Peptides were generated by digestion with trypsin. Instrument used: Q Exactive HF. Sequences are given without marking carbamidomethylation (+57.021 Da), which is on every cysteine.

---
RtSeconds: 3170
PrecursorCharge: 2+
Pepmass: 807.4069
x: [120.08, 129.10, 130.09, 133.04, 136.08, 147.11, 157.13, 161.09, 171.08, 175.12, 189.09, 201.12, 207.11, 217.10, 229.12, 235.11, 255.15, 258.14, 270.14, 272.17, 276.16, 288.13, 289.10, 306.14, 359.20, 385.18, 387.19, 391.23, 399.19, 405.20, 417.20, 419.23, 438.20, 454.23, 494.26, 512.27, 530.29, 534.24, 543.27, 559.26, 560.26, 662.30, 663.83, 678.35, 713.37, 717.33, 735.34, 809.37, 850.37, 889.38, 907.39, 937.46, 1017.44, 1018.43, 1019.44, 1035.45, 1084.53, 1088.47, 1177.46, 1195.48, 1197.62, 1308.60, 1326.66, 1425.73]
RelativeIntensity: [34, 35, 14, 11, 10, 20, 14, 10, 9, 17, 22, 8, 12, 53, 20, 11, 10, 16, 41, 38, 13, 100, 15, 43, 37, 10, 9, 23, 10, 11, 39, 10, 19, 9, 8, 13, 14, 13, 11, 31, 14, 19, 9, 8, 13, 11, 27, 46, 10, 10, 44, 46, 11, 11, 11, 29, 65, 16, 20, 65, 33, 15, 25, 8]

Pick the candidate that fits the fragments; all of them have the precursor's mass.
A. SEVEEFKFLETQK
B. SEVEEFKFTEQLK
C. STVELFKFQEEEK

Option C. Matched b and y fragment ions: 1 for A, 1 for B and 16 for C.

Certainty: 99%
Assigned peaks: [(120.08, "F immonium"), (129.10, "y1-H2O"), (130.09, "y1-NH3"), (147.11, "y1"), (161.09, "a2"), (171.08, "b2-H2O"), (189.09, "b2"), (258.14, "y2-H2O"), (270.14, "b3-H2O"), (276.16, "y2"), (387.19, "y3-H2O"), (399.19, "b4-H2O"), (405.20, "y3"), (417.20, "b4"), (512.27, "b5-H2O"), (530.29, "b5"), (534.24, "y4"), (662.30, "y5"), (663.83, "y10^2"), (713.37, "y11^2"), (809.37, "y6"), (937.46, "y7"), (1084.53, "y8"), (1197.62, "y9"), (1326.66, "y10"), (1425.73, "y11")]